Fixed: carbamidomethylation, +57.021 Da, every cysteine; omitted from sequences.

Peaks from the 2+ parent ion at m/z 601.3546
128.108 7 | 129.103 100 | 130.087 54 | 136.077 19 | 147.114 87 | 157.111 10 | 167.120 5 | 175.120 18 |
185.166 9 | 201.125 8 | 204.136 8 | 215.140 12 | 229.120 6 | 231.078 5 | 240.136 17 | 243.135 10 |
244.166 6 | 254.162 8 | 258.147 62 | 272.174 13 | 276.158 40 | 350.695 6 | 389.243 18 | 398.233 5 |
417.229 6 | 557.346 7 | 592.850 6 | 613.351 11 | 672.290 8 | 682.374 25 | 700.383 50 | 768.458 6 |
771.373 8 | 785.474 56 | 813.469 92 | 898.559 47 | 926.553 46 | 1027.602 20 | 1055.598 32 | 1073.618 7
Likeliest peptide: RPYPVSIIEK
Certainty: confident
Modified residues: none
Elemental formula: C56H92N14O15
Calculated monoisotopic mass: 1200.6867 Da
Explained intensity: 85%
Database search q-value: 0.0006
Species: Bombyx mori
Precursor neutral mass: 1200.695 Da
Fragment assignments:
128.108 7 "n/a" | 129.103 100 "y1-H2O" | 130.087 54 "y1-NH3" | 136.077 19 "Y immonium" | 147.114 87 "y1" | 157.111 10 "n/a" | 167.120 5 "n/a" | 175.120 18 "n/a" |
185.166 9 "n/a" | 201.125 8 "internal SI" | 204.136 8 "n/a" | 215.140 12 "internal IE-CO" | 229.120 6 "n/a" | 231.078 5 "n/a" | 240.136 17 "n/a" | 243.135 10 "internal IE" |
244.166 6 "n/a" | 254.162 8 "b2" | 258.147 62 "y2-H2O" | 272.174 13 "n/a" | 276.158 40 "y2" | 350.695 6 "b6^2" | 389.243 18 "y3" | 398.233 5 "b7-H2O^2" |
417.229 6 "b3" | 557.346 7 "n/a" | 592.850 6 "n/a" | 613.351 11 "b5" | 672.290 8 "n/a" | 682.374 25 "b6-H2O" | 700.383 50 "b6" | 768.458 6 "y7-NH3" |
771.373 8 "n/a" | 785.474 56 "a7" | 813.469 92 "b7" | 898.559 47 "a8" | 926.553 46 "b8" | 1027.602 20 "a9" | 1055.598 32 "b9" | 1073.618 7 "n/a"

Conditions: The origin of the sample is Bombyx mori. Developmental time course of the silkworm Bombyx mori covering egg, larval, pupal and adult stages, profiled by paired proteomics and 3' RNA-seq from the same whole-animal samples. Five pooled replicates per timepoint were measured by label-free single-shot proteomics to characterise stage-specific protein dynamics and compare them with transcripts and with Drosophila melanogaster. Conditions of this sample: material: whole animal; time: egg, freshly laid (white); stage: egg. The digestion used trypsin. MS/MS on Orbitrap Exploris 480, fragmentation by HCD.